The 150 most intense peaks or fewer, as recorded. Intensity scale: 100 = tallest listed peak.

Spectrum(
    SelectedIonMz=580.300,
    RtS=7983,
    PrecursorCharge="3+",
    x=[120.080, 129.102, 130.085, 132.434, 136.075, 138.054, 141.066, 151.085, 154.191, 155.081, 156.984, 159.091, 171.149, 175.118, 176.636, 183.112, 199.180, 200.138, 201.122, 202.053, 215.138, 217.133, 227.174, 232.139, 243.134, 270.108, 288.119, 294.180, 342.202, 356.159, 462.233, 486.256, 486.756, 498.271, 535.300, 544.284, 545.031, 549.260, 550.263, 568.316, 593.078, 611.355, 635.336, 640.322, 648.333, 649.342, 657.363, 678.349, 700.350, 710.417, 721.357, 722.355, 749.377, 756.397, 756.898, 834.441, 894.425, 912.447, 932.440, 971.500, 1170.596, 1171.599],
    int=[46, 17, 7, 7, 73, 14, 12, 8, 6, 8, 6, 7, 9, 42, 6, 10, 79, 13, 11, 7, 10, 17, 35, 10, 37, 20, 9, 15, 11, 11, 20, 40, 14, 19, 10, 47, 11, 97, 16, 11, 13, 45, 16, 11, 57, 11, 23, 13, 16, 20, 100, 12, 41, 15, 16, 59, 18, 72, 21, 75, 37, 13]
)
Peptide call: GTEVVDLIYTVSTEGR (prob. 99%)
Formula: C75H123N19O28 | Monoisotopic mass: 1737.8785 Da | Bond coverage: 9 of 15 | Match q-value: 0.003 | Protein: TROVE2 (MEDL_36844, A0A8S3SZ51) | Protein positions: 60-75 | Organism: Mytilus edulis | Measured neutral mass: 1737.878 Da
Annotation: 175.118 -> y1, 232.139 -> y2, 462.233 -> y4, 549.260 -> y5, 648.333 -> y6, 749.377 -> y7, 912.447 -> y8, 288.119 -> b3, 486.256 -> b5, 894.425 -> y8-H2O, 141.066 -> b2-H2O, 270.108 -> b3-H2O, 342.202 -> DLI internal, 136.075 -> imm. Y, 550.263 -> y5 13C
Probably mixed in: LILEVAQHLGENFVR [z=3] - 227.174 -> b2, 535.300 -> y4, 721.357 -> y6, 834.441 -> y7, 971.500 -> y8, 1170.596 -> y10

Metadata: Material from Mytilus edulis was analysed. Sample conditions: material: digestive gland mitochondria; extract: phosphoprotein enrichment; treatment: normoxic control. Protein digestion was performed with trypsin. Instrument of acquisition: Q Exactive.